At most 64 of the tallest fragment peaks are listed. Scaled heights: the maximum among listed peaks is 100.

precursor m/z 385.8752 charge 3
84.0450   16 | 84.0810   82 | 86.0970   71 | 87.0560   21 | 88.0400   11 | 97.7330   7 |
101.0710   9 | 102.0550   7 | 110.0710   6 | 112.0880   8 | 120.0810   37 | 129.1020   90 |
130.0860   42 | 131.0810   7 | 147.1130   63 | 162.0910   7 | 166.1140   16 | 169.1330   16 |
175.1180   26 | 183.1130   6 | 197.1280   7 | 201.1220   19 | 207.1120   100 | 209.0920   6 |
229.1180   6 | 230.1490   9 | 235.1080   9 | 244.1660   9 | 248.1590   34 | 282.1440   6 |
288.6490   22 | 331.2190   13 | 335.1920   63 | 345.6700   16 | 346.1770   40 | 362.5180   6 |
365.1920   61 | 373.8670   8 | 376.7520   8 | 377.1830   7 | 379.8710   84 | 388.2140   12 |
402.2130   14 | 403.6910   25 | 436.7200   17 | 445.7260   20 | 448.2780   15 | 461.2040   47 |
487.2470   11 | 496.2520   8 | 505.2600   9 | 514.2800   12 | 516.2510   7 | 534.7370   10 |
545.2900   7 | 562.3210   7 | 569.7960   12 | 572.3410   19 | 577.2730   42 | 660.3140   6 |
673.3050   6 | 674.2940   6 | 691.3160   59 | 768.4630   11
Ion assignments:
147.1130 y1
248.1590 y2
335.1920 y3
448.2780 y4
562.3210 y5
514.2800 y9++
505.2600 b9++
129.1020 y1-H2O
130.0860 y1-NH3
230.1490 y2-H2O
545.2900 y5-NH3
660.3140 y6-NH3
209.0920 b2-NH3
365.1920 b3-NH3
577.2730 b5-NH3
288.6490 b5-H2O++
691.3160 b6-NH3
345.6700 b6-H2O++
402.2130 b7-H2O++
445.7260 b8-H2O++
496.2520 b9-H2O++
101.0710 a1
379.8710 precursor-H2O+++
183.1130 internal-LS-H2O
201.1220 internal-LS
84.0450 imm Q-NH3
84.0810 imm K-NH3
86.0970 imm L/I
87.0560 imm N
88.0400 imm D
112.0880 imm R-NH3
Candidate peptides:
  QPRPDNLSTK (firm, 99%)
Modifications: none
Chemical formula: C48H82N16O17
Precursor error: -0.5 ppm
Bond coverage: 6 of 9
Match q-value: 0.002
Precursor neutral mass: 1154.604 Da

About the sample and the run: Source species: Arabidopsis thaliana. The digesting enzyme was trypsin.